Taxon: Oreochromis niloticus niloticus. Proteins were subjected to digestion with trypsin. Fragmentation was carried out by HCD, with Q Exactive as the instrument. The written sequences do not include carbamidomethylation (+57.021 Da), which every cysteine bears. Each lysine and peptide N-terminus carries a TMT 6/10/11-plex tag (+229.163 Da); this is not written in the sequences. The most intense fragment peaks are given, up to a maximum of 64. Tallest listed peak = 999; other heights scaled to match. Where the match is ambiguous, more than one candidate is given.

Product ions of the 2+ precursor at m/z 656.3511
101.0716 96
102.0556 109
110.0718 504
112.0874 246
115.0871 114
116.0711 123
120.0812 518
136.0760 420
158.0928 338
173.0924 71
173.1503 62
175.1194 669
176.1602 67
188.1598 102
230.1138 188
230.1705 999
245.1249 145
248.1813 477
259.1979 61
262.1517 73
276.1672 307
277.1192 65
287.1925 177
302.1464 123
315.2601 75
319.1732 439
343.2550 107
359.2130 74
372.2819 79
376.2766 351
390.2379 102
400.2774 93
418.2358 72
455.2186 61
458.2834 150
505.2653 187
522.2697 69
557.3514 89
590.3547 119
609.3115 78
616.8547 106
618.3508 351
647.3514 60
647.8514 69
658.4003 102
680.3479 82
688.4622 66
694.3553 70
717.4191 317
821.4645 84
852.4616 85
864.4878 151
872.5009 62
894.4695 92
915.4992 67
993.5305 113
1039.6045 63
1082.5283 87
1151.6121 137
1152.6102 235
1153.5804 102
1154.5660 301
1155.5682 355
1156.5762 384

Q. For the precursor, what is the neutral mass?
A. 1310.688 Da, obtained as 2 × (m/z − 1.00728).

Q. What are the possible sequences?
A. GMSIVFEGSR (prob. 0.99)

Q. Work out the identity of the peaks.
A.
m/z 102.0556: immonium E
m/z 112.0874: immonium R-NH3
m/z 120.0812: immonium F
m/z 158.0928: y1-NH3
m/z 175.1194: y1
m/z 230.1705: tag ion
m/z 245.1249: y2-NH3
m/z 259.1979: a1
m/z 262.1517: y2
m/z 287.1925: b1
m/z 302.1464: y3-NH3
m/z 319.1732: y3
m/z 390.2379: a2
m/z 418.2358: b2
m/z 505.2653: b3
m/z 590.3547: a4
m/z 618.3508: b4
m/z 647.3514: parent-H2O^2
m/z 647.8514: parent-H2O^2 iso1
m/z 694.3553: y6
m/z 717.4191: b5
m/z 864.4878: b6
m/z 894.4695: y8
m/z 993.5305: b7

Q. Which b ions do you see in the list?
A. b1, b2, b3, b4, b5, b6 and b7.

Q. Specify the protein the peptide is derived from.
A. protein-histidine N-methyltransferase (SETD3, A0A669B1H1), residues 123 to 132.

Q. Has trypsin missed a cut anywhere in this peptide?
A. It has none.